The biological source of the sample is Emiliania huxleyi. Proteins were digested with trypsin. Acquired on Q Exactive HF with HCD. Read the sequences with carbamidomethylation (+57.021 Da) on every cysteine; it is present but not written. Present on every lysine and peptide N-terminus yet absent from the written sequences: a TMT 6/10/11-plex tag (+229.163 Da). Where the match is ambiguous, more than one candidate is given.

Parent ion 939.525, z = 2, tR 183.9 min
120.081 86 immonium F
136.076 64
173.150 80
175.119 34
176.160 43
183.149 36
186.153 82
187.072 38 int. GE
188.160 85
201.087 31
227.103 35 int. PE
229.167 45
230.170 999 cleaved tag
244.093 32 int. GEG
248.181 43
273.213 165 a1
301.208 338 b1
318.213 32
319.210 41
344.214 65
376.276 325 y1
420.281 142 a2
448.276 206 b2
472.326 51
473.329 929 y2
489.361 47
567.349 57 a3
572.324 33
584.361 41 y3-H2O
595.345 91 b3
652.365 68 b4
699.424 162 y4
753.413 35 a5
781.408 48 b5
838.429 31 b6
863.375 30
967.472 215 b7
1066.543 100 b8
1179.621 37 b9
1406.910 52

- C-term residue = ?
  K, that is, lysine.

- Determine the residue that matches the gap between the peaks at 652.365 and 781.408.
  Gap: 129.043 | Match: glutamate (E) | Residue mass: 129.043

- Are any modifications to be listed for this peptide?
  The answer is no.

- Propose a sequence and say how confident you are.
  AFFGEGEVLPEPK
Confidence: near certain

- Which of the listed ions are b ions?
  b1, b2, b3, b4, b5, b6, b7, b8 and b9.